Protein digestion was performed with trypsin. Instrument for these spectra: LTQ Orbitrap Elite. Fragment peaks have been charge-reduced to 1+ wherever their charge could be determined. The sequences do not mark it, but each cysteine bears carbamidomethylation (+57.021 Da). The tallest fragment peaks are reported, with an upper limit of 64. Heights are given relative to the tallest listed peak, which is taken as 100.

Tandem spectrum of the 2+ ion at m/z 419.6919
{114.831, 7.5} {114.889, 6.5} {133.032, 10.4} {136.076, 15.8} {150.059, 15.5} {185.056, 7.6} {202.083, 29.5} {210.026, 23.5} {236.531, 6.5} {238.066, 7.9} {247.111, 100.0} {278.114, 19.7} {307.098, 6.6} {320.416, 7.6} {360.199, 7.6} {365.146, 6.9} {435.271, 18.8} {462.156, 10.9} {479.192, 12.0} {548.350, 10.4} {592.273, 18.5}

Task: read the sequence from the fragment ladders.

At charge 2+, a precursor m/z of 419.6919 gives a neutral mass of 837.369 Da.

The y series is read from the C-terminus and starts from water plus a proton (19.018):
y1 150.059: +131.041 = M
y2 247.111: +97.052 = P
y3 360.199: +113.088 = L/I
Gap from the last y ion to MH+: 478.18 = a gap (residues unknown)

Starting from a proton (1.007), the b series reads from the N-terminus:
b2 202.083: +201.076 = a gap (could be N + S, in either order)
b3 365.146: +163.063 = Y
b4 479.192: +114.046 = N
b5 592.273: +113.081 = L/I
MH+ - H2O - last b ion: 228.09 = a gap (could be D + L/I, or E + V, or M + P, or N + N, in either order)

Combined: [201.076]YNLPM. These steps give only the mass of each gap. Any L could be I.

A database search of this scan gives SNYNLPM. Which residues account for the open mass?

Gap 201.076 -> SN (201.075)
The whole peptide comes to 837.369 Da, against 837.369 measured.

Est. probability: 98%
What each peak is: 136.076 = imm(Y) | 150.059 = y(1) | 185.056 = b(2)-NH3 | 202.083 = b(2) | 247.111 = y(2) | 278.114 = internal NY | 360.199 = y(3) | 365.146 = b(3) | 462.156 = b(4)-NH3 | 479.192 = b(4) | 592.273 = b(5)